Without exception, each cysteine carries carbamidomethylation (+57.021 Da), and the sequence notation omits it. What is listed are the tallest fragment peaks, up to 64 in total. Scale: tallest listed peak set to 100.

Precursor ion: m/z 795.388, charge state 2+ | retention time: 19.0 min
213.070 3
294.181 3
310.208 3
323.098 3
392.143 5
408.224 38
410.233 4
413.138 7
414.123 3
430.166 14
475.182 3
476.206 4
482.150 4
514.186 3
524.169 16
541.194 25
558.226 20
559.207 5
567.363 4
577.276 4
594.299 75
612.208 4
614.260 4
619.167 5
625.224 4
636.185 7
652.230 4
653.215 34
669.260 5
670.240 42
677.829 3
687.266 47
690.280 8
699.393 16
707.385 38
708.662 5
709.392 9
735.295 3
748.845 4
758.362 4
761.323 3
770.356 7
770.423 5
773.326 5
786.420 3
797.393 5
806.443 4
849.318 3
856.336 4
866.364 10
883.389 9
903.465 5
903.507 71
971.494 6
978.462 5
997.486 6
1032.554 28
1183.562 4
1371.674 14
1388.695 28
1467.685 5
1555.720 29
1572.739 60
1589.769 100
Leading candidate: SNNNQEPVLWNFK (confidence 0.99)
Mods: none
Intensity explained: 64%
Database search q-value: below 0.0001
Protein's organism: Saccharomyces cerevisiae
Precursor neutral mass: 1588.761 Da
Order not fixed by the main ion series: S1-N2, P7-V8, F12-K13
Peaks accounted for: y2+ = 294.181, y3+ = 408.224, b4-NH3+ = 413.138, b4+ = 430.166, b5-NH3+ = 541.194, b5+ = 558.226, y4-NH3+ = 577.276, y4+ = 594.299, b6-H2O+ = 669.260, b6-NH3+ = 670.240, b6+ = 687.266, y5+ = 707.385, b8-NH3+ = 866.364, b8+ = 883.389, y7+ = 903.507, b9-H2O+ = 978.462, y8+ = 1032.554, y11-NH3+ = 1371.674, y11+ = 1388.695, precursor+ = 1589.769

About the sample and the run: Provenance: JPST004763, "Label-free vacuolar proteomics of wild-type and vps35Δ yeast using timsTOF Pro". Taxon: Saccharomyces cerevisiae. The protein sample was treated with trypsin for digestion. The experiment used timsTOF Pro as its mass spectrometer.